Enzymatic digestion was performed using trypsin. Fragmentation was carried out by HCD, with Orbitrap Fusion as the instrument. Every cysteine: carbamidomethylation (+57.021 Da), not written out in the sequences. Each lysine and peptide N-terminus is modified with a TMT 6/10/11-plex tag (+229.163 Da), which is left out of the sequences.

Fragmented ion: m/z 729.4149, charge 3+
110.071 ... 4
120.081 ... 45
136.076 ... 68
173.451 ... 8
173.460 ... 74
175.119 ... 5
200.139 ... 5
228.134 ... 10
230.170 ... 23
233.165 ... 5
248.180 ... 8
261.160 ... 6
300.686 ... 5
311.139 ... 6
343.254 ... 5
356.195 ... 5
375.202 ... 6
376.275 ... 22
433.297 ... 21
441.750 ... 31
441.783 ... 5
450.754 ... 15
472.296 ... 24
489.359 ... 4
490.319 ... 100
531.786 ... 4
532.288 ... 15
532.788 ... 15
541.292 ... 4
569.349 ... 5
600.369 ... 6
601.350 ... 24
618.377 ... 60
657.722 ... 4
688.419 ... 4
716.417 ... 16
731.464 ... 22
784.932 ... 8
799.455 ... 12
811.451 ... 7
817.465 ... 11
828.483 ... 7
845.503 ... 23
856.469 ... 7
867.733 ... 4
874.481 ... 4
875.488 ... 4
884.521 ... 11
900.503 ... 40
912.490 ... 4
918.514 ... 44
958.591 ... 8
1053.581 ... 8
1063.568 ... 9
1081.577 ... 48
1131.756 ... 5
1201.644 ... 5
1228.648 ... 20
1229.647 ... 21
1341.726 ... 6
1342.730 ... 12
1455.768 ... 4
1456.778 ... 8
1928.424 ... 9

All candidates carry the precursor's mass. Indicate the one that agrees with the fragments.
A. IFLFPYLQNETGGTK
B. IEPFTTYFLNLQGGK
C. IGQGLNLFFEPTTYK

B.

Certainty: 0.99
Assigned peaks:
imm F 120.081
imm Y 136.076
internal LN-CO 200.139
internal LN 228.134
whole tag 230.170
internal FL-CO 233.165
internal FL 261.160
internal YF 311.139
b1 343.254
internal NLQ 356.195
internal FLN 375.202
y1 376.275
y2 433.297
b2 472.296
y3 490.319
b3 569.349
y4-H2O 600.369
y4-NH3 601.350
y4 618.377
a4 688.419
b4 716.417
y5 731.464
b5-H2O 799.455
b5 817.465
y6-NH3 828.483
y6 845.503
b6-H2O 900.503
b6 918.514
y7 958.591
a7 1053.581
b7-H2O 1063.568
b7 1081.577
b8 1228.648
b8+i 1229.647
b9 1341.726
b10 1455.768